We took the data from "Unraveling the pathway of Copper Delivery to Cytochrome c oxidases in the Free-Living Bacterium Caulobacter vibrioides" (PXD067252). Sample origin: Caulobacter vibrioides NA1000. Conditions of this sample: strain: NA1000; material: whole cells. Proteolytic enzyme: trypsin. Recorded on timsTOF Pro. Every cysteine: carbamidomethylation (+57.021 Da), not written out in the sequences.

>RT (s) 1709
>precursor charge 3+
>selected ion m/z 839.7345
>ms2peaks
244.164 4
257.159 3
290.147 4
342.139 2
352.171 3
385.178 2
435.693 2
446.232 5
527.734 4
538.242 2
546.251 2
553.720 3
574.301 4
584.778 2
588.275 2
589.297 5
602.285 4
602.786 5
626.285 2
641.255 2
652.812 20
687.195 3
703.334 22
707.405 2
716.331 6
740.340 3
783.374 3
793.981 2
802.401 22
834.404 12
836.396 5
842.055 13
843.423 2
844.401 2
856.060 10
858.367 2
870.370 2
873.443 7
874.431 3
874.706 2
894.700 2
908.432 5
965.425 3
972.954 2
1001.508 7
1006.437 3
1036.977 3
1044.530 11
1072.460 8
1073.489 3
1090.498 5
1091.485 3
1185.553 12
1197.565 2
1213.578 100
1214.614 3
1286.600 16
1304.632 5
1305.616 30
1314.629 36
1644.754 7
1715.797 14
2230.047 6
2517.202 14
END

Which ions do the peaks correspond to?
1213.58 y11 | 1314.63 y12 | 703.33 y6 | 802.40 y7 | 652.81 b12^2+ | 1286.60 b12-H2O | 1715.80 b16 | 2517.20 precursor | 1185.55 b11-H2O | 1072.46 b10-H2O | 1644.75 b15 | 1001.51 y9 | 873.44 y8 | 716.33 b6 | 1304.63 b12 | 602.79 b11^2+ iso1 | 446.23 y4 | 1090.50 b10 | 290.15 y2 | 602.29 b11^2+ | 574.30 y5 | 352.17 y6^2+ | 870.37 b8-H2O | 588.28 b5 | 435.69 b8-H2O^2+

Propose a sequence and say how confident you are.
KAMEQQN[Deamidated]GTTLTPDQAVEQGVDR
P(correct): 85%
Alternative assignments: -

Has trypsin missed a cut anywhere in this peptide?
The sequence shows 1: after K1.

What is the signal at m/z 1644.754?
The signal at m/z 1644.754 is annotated b15: the first 15 residues (KAMEQQNGTTLTPDQ), charge 1+.

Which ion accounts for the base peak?
The ion y11 gives the peak at m/z 1213.578; it corresponds to the last 11 residues (PDQAVEQGVDR), charge 1+.

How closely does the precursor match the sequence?
By calculation the m/z is 839.7344, which means an error of +0.1 ppm.